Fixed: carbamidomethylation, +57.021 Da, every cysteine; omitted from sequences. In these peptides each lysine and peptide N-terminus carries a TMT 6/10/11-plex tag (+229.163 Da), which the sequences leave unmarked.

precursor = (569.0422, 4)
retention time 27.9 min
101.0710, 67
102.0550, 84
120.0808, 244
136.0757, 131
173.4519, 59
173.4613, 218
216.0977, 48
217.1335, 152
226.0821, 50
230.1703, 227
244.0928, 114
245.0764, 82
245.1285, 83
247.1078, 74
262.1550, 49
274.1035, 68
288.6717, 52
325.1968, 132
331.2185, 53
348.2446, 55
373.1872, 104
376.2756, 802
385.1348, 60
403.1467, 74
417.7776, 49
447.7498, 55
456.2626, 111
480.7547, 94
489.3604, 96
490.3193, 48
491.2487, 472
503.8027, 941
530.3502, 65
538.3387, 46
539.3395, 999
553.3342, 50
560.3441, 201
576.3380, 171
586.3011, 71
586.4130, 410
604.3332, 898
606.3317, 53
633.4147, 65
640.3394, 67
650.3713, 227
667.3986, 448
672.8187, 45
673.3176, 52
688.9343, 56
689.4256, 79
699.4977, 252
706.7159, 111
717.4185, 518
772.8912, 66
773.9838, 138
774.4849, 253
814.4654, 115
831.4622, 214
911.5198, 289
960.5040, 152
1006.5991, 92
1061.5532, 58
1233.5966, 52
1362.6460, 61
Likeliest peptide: TCLLNETGDEPFQYK [99%]
PTMs: only the fixed ones
Formula: C95[13C]8H159N21[15N]2O32S
Calculated mass: 2272.1451 Da
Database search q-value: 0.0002
Protein match: Glutamine synthetase (GLUL, P15104)
Residues the ladder does not order: G8-D9
Assigned peaks:
m/z 376.2756: y1 +K
m/z 539.3395: y2 +Y
m/z 667.3986: y3 +Q
m/z 814.4654: y4 +F
m/z 911.5198: y5 +P
m/z 456.2626: y5(2+)
m/z 331.2185: b1 +T
m/z 491.2487: b2 +C
m/z 604.3332: b3 +L
m/z 717.4185: b4 +L
m/z 831.4622: b5 +N
m/z 960.5040: b6 +E
m/z 1061.5532: b7 +T
m/z 1233.5966: b9 +GD
m/z 1362.6460: b10 +E
m/z 650.3713: y3-NH3
m/z 447.7498: y5-NH3(2+)
m/z 576.3380: a3
m/z 689.4256: a4
m/z 216.0977: int. NE-CO
m/z 217.1335: int. PF-CO
m/z 226.0821: int. NE-H2O
m/z 244.0928: int. NE
m/z 245.0764: int. DE
m/z 245.1285: int. PF
m/z 274.1035: int. TGD
m/z 373.1872: int. PFQ
m/z 403.1467: int. ETGD
m/z 101.0710: Imm-Q
m/z 102.0550: Imm-E
m/z 120.0808: Imm-F
m/z 136.0757: Imm-Y
m/z 230.1703: cleaved tag

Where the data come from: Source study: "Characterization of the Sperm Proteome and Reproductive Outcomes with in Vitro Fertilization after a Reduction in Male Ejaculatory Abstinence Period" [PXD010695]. Taxonomy: Homo sapiens. Conditions of this sample: material: sperm from semen; clinical group: normal. Digestion of the proteins employed trypsin. Setup: Orbitrap Fusion, HCD.